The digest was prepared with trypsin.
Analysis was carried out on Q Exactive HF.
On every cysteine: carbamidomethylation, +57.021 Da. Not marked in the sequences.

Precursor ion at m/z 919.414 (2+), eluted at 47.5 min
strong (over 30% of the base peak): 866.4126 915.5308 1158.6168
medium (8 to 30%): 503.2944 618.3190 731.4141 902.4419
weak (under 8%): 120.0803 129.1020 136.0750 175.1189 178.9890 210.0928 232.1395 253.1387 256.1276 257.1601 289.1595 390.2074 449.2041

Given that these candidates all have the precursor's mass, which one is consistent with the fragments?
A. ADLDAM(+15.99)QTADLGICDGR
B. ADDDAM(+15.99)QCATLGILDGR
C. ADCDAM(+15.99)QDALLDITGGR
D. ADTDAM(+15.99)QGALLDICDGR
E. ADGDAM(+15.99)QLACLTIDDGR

The answer is C, ADCDAM(+15.99)QDALLDITGGR. Number of matched b and y ions: 2 for A, 3 for B, 9 for C, 2 for D and 2 for E.

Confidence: 0.90
Labelled peaks:
1158.6168	y11
915.5308	y9
618.3190	y6
731.4141	y7
503.2944	y5
175.1189	y1
390.2074	y4
289.1595	y3
232.1395	y2